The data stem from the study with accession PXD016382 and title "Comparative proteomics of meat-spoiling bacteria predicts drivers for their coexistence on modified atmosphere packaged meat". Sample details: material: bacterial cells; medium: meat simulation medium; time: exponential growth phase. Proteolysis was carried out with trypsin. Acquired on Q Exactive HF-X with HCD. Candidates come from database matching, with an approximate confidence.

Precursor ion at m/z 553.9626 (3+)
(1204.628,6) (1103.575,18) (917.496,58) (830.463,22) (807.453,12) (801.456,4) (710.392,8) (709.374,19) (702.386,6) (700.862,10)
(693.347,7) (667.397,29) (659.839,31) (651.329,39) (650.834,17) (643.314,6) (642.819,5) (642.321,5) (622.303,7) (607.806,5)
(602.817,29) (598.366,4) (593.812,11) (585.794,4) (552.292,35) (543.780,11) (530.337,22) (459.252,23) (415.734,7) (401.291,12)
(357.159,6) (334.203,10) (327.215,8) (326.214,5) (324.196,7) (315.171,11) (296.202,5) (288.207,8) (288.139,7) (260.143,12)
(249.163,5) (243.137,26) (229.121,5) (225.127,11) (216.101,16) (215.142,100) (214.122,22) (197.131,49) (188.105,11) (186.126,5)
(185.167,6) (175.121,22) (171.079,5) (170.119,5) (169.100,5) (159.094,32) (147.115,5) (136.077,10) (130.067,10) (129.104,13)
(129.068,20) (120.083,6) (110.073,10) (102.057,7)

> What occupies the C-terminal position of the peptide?
Arginine, written R.

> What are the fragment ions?
175.12 is y1, 288.21 is y2, 401.29 is y3, 530.34 is y4, 667.40 is y5, 334.20 is y5 2+, 830.46 is y6, 415.73 is y6 2+, 917.50 is y7, 459.25 is y7 2+, 1103.58 is y8, 552.29 is y8 2+, 1204.63 is y9, 602.82 is y9 2+, 659.84 is y10 2+, 709.37 is y11 2+, 243.14 is b2, 543.78 is y8-NH3 2+, 593.81 is y9-H2O 2+, 650.83 is y10-H2O 2+, 651.33 is y10-NH3 2+, 700.86 is y11-NH3 2+, 225.13 is b2-H2O, 324.20 is b3-H2O, 102.06 is a1, 215.14 is a2, 186.13 is internal-VN-CO, 188.11 is internal-NT-CO, 214.12 is internal-VN, 216.10 is internal-NT, 260.14 is internal-TW-CO, 288.14 is internal-TW, 315.17 is internal-VNT, 110.07 is immonium H, 136.08 is immonium Y, 159.09 is immonium W

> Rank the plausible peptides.
1) EIVNTWSYHELIR: high, 99%

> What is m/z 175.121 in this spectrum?
The annotation at m/z 175.121 is y1, which stands for the last residue (R), charge 1+.

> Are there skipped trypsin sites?
None were missed.

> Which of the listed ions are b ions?
b2.

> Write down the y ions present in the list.
y1, y2, y3, y4, y5, y6, y7, y8, y9, y10 and y11.